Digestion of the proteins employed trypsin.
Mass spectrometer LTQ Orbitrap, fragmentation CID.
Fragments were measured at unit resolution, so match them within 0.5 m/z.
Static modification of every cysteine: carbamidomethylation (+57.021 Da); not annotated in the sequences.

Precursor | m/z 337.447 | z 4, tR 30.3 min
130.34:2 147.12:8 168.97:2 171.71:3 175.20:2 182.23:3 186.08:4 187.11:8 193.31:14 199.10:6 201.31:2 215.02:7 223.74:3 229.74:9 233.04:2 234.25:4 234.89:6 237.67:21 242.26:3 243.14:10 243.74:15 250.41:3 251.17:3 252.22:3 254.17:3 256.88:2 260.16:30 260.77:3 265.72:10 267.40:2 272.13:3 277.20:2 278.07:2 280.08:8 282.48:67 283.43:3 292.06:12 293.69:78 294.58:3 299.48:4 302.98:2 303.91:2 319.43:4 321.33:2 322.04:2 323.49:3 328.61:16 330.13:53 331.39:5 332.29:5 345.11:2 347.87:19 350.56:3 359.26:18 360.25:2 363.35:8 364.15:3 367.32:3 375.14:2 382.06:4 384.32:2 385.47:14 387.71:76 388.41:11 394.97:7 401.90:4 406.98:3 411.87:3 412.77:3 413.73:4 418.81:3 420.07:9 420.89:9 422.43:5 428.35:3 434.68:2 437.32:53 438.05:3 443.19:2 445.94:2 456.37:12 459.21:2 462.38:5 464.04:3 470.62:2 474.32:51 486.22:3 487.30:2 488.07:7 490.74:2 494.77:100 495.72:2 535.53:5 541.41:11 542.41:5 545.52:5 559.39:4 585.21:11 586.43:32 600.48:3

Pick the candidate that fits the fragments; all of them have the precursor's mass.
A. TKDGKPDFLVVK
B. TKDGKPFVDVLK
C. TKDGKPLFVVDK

B, which is TKDGKPFVDVLK. Series b and y, matched ions: 10 for A, 19 for B and 10 for C.

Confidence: very high
Interpreted peaks: 147.12 = y1, 237.67 = y4++, 243.14 = y2-NH3, 260.16 = y2, 265.72 = b5++, 292.06 = b8+++, 359.26 = y3, 360.25 = y3 13C, 387.71 = b7++, 437.32 = b8++, 474.32 = y4, 494.77 = b9++